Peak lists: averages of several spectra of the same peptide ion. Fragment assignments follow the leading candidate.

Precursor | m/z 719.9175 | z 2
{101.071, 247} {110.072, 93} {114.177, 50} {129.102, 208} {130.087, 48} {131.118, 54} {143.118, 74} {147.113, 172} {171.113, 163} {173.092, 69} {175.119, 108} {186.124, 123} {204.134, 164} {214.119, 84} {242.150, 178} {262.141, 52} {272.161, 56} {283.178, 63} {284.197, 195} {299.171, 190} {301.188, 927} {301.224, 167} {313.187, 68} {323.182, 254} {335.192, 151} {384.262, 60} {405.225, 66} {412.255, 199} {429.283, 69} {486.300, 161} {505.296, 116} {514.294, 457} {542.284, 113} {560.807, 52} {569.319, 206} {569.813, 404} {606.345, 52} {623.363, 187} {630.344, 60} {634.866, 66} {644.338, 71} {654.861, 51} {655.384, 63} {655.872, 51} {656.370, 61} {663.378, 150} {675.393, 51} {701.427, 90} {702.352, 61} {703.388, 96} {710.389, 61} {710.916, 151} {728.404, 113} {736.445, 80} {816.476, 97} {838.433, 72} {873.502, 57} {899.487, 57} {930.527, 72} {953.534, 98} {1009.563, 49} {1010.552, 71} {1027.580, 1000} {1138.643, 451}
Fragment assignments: 147.113 (y1), 204.134 (y2), 301.188 (y3), 486.300 (y4), 623.363 (y5), 736.445 (y6), 873.502 (y7), 930.527 (y8), 1027.580 (y9), 514.294 (y9(2+)), 634.866 (y11(2+)), 663.378 (y12(2+)), 171.113 (b2), 284.197 (b3), 412.255 (b4), 703.388 (b7), 816.476 (b8), 953.534 (b9), 1138.643 (b10), 129.102 (y1-18), 130.087 (y1-17), 186.124 (y2-18), 283.178 (y3-18), 1010.552 (y9-17), 654.861 (y12-17(2+)), 143.118 (a2), 384.262 (a4), 675.393 (a7), 710.916 (parent-18(2+)), 242.150 (internal IQ), 299.171 (internal GIQ), 323.182 (internal HK(cam)), 405.225 (internal PGHI), 542.284 (internal PGHIH), 101.071 (immonium Q), 110.072 (immonium H)
Ranking:
1. IGIQPGHIHK(cam)PGK: 0.60
2. IGIQPGHIH(cam)KPGK: 0.35

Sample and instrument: The analysed material came from Escherichia coli. MS/MS fragmentation: HCD.